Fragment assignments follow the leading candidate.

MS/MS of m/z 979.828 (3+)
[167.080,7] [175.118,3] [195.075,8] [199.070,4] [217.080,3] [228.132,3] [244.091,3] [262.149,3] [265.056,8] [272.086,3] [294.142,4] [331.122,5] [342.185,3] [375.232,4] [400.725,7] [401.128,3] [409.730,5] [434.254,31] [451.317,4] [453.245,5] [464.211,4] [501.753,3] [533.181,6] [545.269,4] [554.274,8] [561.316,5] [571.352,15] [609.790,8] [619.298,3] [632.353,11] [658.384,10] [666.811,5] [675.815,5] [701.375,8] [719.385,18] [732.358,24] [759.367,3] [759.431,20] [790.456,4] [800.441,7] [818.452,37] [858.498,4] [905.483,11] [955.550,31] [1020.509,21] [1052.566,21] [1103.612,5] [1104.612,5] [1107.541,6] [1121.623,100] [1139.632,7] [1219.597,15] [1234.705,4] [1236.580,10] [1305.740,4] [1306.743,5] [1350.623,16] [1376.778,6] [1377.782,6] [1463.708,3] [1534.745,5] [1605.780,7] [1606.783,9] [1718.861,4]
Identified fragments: 175.12 y1, 199.07 int. SE-H2O, 217.08 int. SE, 228.13 int. NI, 244.09 int. EN, 262.15 y2, 265.06 int. PS[+79.9663], 331.12 int. SEN, 375.23 y3, 434.25 b1, 561.32 y11-H3PO4^2, 571.35 y5, 632.35 b3, 658.38 y6, 701.38 b4-H2O, 719.39 b4, 759.43 y7, 790.46 a5, 800.44 b5-H2O, 818.45 b5, 858.50 y8, 905.48 b6, 955.55 y9, 1020.51 b7, 1107.54 b8, 1121.62 y11-H3PO4, 1219.60 y11, 1234.71 y12-H3PO4, 1236.58 b9, 1305.74 y13-H3PO4, 1306.74 y13-H3PO4 isotope, 1350.62 b10, 1376.78 y14-H3PO4, 1377.78 y14-H3PO4 isotope, 1463.71 b11, 1534.75 b12, 1605.78 b13, 1606.78 b13 isotope, 1718.86 b14
Match: [+304.2071]-EPTSVSDSENIAAIPS[+79.9663]PVTSPVLSR
Conf.: near certain
Chemical formula: C117[13C]7H207N30[15N]2O47P
Intensity explained: 74%
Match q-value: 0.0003
Neutral mass: 2936.462 Da
Order taken from the database: P2-T3, P15-S16, P21-V22

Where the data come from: Sample details: fraction: 6. The protein sample was treated with trypsin for digestion. Method used for fragmentation: HCD.